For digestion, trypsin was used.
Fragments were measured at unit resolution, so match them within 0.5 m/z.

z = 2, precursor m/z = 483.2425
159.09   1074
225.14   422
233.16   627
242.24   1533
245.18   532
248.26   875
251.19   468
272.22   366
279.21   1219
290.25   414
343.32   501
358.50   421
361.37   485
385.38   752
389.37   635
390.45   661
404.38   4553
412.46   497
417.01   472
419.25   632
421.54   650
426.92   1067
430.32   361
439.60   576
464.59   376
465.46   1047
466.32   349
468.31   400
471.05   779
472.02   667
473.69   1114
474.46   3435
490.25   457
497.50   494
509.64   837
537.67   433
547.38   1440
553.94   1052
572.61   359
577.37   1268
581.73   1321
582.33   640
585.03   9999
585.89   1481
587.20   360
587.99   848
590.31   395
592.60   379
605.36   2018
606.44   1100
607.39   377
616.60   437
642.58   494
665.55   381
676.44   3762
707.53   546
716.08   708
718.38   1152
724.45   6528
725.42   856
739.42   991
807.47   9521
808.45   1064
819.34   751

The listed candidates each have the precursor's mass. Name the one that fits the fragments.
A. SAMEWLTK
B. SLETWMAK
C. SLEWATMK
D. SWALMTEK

Which one? A, SAMEWLTK.

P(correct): 0.99
Matched peaks:
m/z 807.47: y6
m/z 404.38: y6++
m/z 676.44: y5
m/z 474.46: prec-H2O++
m/z 605.36: b5
m/z 547.38: y4
m/z 718.38: b6
m/z 808.45: y6 13C
m/z 248.26: y2
m/z 819.34: b7
m/z 419.25: b4
m/z 343.32: y3-H2O
m/z 361.37: y3
m/z 290.25: b3
m/z 272.22: b3-H2O
m/z 587.20: b5-H2O